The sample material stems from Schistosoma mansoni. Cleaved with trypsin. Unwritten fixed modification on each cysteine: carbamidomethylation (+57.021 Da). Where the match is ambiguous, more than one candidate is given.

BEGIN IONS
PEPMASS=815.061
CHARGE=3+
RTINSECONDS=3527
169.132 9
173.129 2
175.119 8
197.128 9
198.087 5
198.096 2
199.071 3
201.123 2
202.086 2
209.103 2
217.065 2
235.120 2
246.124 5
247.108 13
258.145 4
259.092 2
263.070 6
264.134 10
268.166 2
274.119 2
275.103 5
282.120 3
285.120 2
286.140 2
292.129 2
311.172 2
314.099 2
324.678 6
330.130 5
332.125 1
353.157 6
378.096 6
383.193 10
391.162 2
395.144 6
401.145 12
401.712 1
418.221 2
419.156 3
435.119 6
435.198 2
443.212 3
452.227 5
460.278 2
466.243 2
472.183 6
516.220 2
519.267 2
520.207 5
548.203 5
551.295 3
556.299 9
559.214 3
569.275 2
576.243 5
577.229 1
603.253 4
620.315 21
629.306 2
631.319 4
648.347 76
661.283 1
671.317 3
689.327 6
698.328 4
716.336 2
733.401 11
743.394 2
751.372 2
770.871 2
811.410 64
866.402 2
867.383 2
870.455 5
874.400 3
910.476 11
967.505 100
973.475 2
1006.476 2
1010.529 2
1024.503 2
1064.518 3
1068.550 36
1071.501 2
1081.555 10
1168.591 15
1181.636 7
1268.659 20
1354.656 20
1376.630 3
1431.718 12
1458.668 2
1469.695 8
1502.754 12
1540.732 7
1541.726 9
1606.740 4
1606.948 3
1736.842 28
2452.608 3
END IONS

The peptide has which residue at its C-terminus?
Arginine [R].

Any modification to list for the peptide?
No reportable modification.

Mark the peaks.
175.119 is y1 +R, 418.221 is y3 +GW, 519.267 is y4 +T, 620.315 is y5 +T, 733.401 is y6 +I, 870.455 is y7 +H, 967.505 is y8 +P, 1081.555 is y9 +N, 1168.591 is y10 +S, 1354.656 is y11 +W, 1469.695 is y12 +D, 1540.732 is y13 +A, 770.871 is y13^2+, 1736.842 is y15 +PV, 292.129 is b2 +QY, 1064.518 is y9-17, 274.119 is b2-18, 275.103 is b2-17, 332.125 is b3-17, 419.156 is b4-17, 576.243 is b6-18, 577.229 is b6-17, 689.327 is b7-18, 1071.501 is b11-18, 1458.668 is b14-18, 264.134 is a2, 173.129 is internal-SI-28, 197.128 is internal-PV, 201.123 is internal-SI, 235.120 is internal-PH, 268.166 is internal-PVA, 286.140 is internal-VAD, 383.193 is internal-PVAD, 569.275 is internal-PVADW, 1541.726 is y13 M+1

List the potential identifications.
QYGSASIPVADWSNPHITTGWR (90%)
Probable second peptide in the scan: M[Oxidation]DNGLIGSHAYSLTGVYPVNYR (3+, m/z 815.06): 263.070 is b2, 452.227 is y3, 551.295 is y4, 648.347 is y5, 811.410 is y6, 910.476 is y7, 1068.550 is y9, 1181.636 is y10, 1268.659 is y11